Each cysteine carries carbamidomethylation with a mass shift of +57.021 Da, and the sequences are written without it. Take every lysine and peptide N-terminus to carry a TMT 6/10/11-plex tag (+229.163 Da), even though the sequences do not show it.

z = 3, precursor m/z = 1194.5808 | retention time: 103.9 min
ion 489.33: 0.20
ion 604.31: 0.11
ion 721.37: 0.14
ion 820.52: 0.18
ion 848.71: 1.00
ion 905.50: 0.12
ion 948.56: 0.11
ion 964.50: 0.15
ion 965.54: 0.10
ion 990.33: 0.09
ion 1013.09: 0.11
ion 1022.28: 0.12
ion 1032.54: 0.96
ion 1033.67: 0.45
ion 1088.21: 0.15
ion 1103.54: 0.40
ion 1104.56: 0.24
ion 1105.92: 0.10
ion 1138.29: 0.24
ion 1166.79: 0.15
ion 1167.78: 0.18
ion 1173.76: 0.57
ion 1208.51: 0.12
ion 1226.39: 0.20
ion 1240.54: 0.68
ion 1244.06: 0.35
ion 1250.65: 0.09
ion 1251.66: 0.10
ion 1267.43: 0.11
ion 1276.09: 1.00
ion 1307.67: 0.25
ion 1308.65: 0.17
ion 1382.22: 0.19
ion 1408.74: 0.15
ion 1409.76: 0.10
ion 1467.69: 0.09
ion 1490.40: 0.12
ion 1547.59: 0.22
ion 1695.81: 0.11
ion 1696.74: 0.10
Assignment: YRGDQDATMSILDISM(ox)MTGFAPDTDDLK
Confidence: leaning
Other candidates: YRGDQDATMSILDISMM(ox)TGFAPDTDDLK, doubtful
Too few site-determining ions to place the modification firmly.
Protein match: Complement C3 (C3, P01024)
Assigned peaks (top candidate):
489.33 y2
604.31 y3
721.37 b4
820.52 y5
848.71 b13 2+
948.56 b15 2+
964.50 b6
965.54 b6 iso1
1013.09 b16-H2O 2+
1022.28 b16 2+
1032.54 y7
1033.67 y7 iso1
1103.54 y8
1104.56 y8 iso1
1138.29 b18 2+
1166.79 b19 2+
1240.54 b20 2+
1250.65 y9
1276.09 b21 2+
1307.67 y10
1308.65 y10 iso1
1408.74 y11
1409.76 y11 iso1
1467.69 b11
1547.59 b26 2+
1695.81 b13
1696.74 b13 iso1

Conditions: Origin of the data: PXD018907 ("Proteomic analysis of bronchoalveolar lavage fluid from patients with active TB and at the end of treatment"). The biological material was derived from Homo sapiens. Conditions of this sample: material: bronchoalveolar lavage fluid supernatant; mixed groups: active TB pretreatment and end of treatment in one TMT set; extract: albumin and IgG depleted, C18 StageTip fractionated peptides; fraction: fraction 6. Digestion protease: trypsin. Instrument: Orbitrap Fusion Lumos, CID. MS2 resolution: low (0.5 m/z tolerance).